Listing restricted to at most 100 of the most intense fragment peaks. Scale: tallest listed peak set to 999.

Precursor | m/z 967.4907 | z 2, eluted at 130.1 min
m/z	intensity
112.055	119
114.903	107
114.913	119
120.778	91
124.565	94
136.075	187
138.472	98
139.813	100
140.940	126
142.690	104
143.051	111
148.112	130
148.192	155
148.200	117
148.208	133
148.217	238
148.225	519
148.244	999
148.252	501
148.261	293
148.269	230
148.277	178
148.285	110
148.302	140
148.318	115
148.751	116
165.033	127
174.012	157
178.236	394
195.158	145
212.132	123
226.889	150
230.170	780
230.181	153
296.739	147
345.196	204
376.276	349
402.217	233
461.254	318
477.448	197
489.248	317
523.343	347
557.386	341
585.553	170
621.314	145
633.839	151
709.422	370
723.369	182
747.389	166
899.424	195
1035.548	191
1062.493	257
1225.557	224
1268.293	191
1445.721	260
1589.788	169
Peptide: (+229.16)-DGSPPSEYYWFK(+229.16) (confident, 99%)
Modified residues: a TMT 6/10/11-plex tag on the N-terminus and a TMT 6/10/11-plex tag on K12
Chemical formula: C87[13C]8H130N16[15N]2O25
Calculated mass: 1932.9664 Da
Bonds covered: 8 of 11
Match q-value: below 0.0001
Protein match: Junctional adhesion molecule A (F11R, Q2WGK2)
Position in protein: 156-167
Protein's organism: Felis catus
Fragment assignments:
136.075  imm. Y
230.170  intact tag
345.196  b1
376.276  y1
402.217  b2
461.254  a3
489.248  b3
523.343  y2
709.422  y3
723.369  y9(2+)
899.424  b7
1035.548  y5
1062.493  b8
1225.557  b9
1445.721  y9
1589.788  y11

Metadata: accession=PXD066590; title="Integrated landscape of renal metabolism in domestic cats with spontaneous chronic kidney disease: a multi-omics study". Species of origin: Felis catus. Conditions of this sample: material: kidney cortex. The enzyme used for digestion was trypsin. Spectra were acquired on Orbitrap Fusion Lumos.